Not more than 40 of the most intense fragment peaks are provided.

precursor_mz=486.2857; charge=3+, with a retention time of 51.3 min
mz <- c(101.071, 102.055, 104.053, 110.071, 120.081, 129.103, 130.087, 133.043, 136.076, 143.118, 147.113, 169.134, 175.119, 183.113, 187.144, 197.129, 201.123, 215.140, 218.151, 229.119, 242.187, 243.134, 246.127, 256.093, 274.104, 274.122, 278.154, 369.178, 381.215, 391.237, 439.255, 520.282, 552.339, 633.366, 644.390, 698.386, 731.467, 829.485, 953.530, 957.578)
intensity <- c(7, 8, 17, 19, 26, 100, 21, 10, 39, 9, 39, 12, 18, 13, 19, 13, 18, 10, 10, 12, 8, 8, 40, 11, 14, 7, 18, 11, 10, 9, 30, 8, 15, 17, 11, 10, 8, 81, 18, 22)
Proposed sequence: IDGTIKPVIEIMK
Certainty: 99%
Modified residues: none
Calculated mass: 1455.8371 Da
Precursor mass error: -1.2 ppm
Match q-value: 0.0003
Measured neutral mass: 1455.835 Da
Order not shown by the fragments: I1-D2, G3-I5, P7-V8
Interpreted peaks:
102.055,imm(E)
104.053,imm(M)
129.103,y(1)-18
130.087,y(1)-17
147.113,y(1)
201.123,a(2)
229.119,b(2)
256.093,int DGT-18
274.104,int DGT
278.154,y(2)
369.178,b(4)-18
391.237,y(3)
439.255,int PVIE
520.282,y(4)
552.339,int PVIEI
633.366,y(5)
829.485,y(7)
957.578,y(8)

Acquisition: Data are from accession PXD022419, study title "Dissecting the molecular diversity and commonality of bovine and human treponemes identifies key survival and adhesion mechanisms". Sample conditions: organism: Treponema phagedenis; material: cell pellet. The protease used was trypsin. For these measurements the instrument was Q Exactive.